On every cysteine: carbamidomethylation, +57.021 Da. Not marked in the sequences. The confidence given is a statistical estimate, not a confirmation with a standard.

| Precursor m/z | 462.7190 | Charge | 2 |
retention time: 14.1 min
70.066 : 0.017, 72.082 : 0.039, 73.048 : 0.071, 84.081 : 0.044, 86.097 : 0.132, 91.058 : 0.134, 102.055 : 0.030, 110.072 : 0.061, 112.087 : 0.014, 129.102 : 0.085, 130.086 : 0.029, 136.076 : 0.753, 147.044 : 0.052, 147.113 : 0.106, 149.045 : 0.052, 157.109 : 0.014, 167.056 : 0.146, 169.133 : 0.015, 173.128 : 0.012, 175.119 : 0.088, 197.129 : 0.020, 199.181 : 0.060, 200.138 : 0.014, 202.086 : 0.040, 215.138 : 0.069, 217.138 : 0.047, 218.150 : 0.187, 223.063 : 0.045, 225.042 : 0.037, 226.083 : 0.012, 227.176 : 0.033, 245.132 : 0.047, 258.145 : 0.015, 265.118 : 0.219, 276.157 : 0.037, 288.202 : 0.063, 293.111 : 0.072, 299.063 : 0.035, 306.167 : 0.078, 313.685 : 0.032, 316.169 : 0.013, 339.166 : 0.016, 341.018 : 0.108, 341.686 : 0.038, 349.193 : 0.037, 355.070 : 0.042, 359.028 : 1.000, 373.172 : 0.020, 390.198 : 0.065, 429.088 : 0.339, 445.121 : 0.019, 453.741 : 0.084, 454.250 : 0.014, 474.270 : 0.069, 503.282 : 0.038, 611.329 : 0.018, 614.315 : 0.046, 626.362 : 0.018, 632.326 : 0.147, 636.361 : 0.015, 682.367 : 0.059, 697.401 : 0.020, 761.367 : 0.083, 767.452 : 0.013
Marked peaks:
- 147.113: y1
- 276.157: y2
- 390.198: y3
- 503.282: y4
- 632.326: y5
- 761.367: y6
- 293.111: b2
- 129.102: y1-H2O
- 130.086: y1-NH3
- 258.145: y2-H2O
- 373.172: y3-NH3
- 614.315: y5-H2O
- 265.118: a2
- 84.081: imm(K-NH3)
- 86.097: imm(L/I)
- 102.055: imm(E)
- 136.076: imm(Y)
Peptide candidates:
  YEEINEK	secure
Modifications: none
Calculated mass: 923.4236 Da
Intensity explained: 36%
Backbone bonds with an ion: 6 of 6
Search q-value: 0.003
From protein: Energy-dependent translational throttle protein EttA (ettA, Q0RPN7)
Protein's organism: Frankia alni
Measured neutral mass: 923.423 Da

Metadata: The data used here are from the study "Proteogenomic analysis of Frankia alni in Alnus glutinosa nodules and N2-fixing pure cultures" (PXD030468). The sample derives from Frankia alni. Sample conditions: strain: ACN14a. The digestion used trypsin. The measurements were made on Q Exactive HF.